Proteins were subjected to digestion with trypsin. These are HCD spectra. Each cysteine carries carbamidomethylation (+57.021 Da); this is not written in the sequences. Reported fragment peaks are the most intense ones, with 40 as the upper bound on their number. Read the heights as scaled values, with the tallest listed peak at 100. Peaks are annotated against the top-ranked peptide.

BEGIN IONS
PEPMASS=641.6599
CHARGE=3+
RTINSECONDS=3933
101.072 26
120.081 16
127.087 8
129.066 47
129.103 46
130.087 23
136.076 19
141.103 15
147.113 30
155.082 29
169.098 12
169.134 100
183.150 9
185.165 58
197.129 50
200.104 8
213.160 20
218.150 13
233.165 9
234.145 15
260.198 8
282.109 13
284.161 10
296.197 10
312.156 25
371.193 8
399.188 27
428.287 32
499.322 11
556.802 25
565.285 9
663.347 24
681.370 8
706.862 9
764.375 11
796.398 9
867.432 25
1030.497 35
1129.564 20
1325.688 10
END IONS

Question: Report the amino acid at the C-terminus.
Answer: Lysine, symbol K.

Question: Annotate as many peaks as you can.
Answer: 101.072 -> a2 | 129.066 -> b2 | 129.103 -> y1-H2O | 130.087 -> y1-NH3 | 136.076 -> imm. Y | 147.113 -> y1 | 200.104 -> b3 | 234.145 -> y2 | 284.161 -> internal SPV | 296.197 -> internal PVV | 312.156 -> internal PVD | 399.188 -> internal PVDS | 565.285 -> y10 2+ | 663.347 -> y12 2+ | 681.370 -> y6 | 706.862 -> y13 2+ | 764.375 -> y14 2+ | 796.398 -> y7 | 867.432 -> y8 | 1030.497 -> y9 | 1129.564 -> y10 | 1325.688 -> y12

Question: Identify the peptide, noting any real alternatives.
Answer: GAAPVDSPVVYADRAGYSK, 99%

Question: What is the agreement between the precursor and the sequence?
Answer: Since the calculated m/z is 641.6584, the error works out to +2.3 ppm.

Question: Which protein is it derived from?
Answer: LIM and cysteine-rich domains protein 1 (Lmcd1, Q8VEE1), residues 248 to 266.